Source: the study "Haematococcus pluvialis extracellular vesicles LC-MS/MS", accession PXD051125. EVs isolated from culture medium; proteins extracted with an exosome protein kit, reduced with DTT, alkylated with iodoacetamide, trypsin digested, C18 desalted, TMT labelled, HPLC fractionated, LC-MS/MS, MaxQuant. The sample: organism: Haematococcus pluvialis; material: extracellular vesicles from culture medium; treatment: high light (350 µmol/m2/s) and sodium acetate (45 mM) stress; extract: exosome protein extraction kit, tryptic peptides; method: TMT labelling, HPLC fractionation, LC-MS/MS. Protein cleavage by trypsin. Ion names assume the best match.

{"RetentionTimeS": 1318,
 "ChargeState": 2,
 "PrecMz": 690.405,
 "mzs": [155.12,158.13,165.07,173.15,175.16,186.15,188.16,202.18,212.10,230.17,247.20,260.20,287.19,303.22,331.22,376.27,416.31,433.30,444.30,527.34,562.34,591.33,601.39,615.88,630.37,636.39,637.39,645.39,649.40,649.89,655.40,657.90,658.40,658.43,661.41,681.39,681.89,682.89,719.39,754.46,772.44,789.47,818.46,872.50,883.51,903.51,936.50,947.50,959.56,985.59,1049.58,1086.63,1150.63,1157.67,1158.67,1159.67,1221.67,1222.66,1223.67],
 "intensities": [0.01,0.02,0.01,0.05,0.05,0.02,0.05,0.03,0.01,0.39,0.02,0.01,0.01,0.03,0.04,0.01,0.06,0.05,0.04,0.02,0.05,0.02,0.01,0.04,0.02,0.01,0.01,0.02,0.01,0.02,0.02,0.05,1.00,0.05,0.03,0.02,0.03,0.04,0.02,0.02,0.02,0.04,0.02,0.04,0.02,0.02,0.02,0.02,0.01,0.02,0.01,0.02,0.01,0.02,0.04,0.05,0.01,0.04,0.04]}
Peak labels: 230.17 [tag ion] | 303.22 [a1] | 331.22 [b1] | 376.27 [y1] | 416.31 [a2] | 433.30 [y2] | 444.30 [b2] | 527.34 [b3-CH4SO] | 562.34 [y3] | 591.33 [b3] | 655.40 [b4-CH4SO] | 658.40 [prec-CH4SO^2+] | 661.41 [y4] | 681.39 [prec-H2O^2+] | 681.89 [prec-NH3^2+] | 719.39 [b4] | 754.46 [b5-CH4SO] | 772.44 [y5-NH3] | 789.47 [y5] | 818.46 [b5] | 872.50 [y6-CH4SO] | 883.51 [b6-CH4SO] | 936.50 [y6] | 947.50 [b6] | 985.59 [y7-CH4SO] | 1049.58 [y7]
First choice: (tmt)-TIM(ox)QVEGK(tmt) - confident
Calculated monoisotopic mass: 1378.7896 Da
Explained intensity: 71%
Bonds covered: 7 of 7
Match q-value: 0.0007
Protein match: Uncharacterized protein (HaLaN_11071, A0A699YZD9)
Protein positions: 26-33
Neutral mass: 1378.795 Da
Order taken from the database: none